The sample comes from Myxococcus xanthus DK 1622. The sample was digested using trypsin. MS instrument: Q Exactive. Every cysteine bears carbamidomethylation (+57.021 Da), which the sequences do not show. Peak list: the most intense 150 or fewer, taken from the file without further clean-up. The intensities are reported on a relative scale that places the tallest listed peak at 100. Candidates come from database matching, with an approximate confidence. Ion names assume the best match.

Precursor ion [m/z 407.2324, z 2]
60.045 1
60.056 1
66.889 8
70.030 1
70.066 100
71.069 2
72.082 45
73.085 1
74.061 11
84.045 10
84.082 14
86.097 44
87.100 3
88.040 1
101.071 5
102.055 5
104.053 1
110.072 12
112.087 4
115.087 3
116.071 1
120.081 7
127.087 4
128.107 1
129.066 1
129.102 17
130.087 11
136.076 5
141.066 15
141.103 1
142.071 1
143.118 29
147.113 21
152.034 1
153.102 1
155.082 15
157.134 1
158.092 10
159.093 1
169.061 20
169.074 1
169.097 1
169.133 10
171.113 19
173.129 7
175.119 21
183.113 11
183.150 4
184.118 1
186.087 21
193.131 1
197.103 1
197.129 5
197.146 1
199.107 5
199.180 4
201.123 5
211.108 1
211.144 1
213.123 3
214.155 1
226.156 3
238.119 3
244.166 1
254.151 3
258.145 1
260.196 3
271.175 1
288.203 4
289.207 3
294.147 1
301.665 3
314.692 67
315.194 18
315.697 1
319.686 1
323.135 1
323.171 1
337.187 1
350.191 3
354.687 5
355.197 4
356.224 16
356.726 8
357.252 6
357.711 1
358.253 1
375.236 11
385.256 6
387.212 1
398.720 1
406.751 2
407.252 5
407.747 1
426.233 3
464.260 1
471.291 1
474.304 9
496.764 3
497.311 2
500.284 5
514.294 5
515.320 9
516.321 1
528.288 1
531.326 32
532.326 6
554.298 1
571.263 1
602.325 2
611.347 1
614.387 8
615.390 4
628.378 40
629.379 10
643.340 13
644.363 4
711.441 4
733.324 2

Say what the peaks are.
175.119 is y1 +R | 288.203 is y2 +L | 375.236 is y3 +S | 474.304 is y4 +V | 531.326 is y5 +G | 628.378 is y6 +P | 314.692 is y6++ | 186.087 is b2 +AN | 271.175 is y2-NH3 | 514.294 is y5-NH3 | 611.347 is y6-NH3 | 169.061 is b2-NH3 | 323.135 is b4-NH3 | 158.092 is a2 | 398.720 is p-NH3++ | 127.087 is int PG-CO | 155.082 is int PG | 173.129 is int SL-CO | 183.113 is int SL-H2O | 201.123 is int SL | 254.151 is int PGV | 60.045 is immonium S | 70.066 is immonium P | 72.082 is immonium V | 86.097 is immonium L/I | 112.087 is immonium R-NH3 | 71.069 is immonium P iso1 | 73.085 is immonium V iso1 | 87.100 is immonium L/I iso1 | 184.118 is int SL-H2O iso1 | 315.194 is y6++ iso1 | 315.697 is y6++ iso2 | 532.326 is y5 iso1 | 629.379 is y6 iso1

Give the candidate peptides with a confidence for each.
ANPGVSLR
P(correct): 99%
Looks chimeric with: TPVGTPIK/2 at m/z 406.75, with 147.113 is y1 | 199.107 is b2 | 260.196 is y2 | 355.197 is b4 | 357.252 is y3 | 515.320 is y5 | 614.387 is y6 | 711.441 is y7